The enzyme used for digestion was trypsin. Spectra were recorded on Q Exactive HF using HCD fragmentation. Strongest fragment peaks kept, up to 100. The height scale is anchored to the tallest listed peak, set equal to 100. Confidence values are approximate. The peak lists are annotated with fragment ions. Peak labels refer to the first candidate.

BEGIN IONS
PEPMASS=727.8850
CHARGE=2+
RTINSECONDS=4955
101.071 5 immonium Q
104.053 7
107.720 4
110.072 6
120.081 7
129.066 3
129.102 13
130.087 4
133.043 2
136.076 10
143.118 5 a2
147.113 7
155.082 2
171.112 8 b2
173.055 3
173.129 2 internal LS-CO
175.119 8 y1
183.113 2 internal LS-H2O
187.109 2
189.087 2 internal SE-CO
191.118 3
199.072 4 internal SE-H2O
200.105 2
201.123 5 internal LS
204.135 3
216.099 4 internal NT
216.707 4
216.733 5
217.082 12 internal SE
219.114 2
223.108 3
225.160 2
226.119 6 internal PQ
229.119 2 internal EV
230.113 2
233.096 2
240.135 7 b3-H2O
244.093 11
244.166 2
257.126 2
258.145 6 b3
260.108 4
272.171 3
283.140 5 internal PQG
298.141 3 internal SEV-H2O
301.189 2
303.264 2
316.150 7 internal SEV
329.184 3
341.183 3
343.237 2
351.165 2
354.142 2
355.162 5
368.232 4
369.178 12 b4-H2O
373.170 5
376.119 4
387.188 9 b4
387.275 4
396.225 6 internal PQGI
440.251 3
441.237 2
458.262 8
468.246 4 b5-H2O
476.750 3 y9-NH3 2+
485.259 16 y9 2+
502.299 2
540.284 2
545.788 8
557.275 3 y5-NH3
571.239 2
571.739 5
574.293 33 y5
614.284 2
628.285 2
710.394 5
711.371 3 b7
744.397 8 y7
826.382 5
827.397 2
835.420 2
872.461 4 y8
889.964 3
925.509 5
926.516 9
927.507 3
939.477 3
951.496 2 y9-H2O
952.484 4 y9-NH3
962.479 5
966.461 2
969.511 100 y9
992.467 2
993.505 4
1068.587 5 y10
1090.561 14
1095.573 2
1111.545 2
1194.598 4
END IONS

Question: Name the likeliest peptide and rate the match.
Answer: GLSEVPQGIPSNTR
ID confidence: 0.99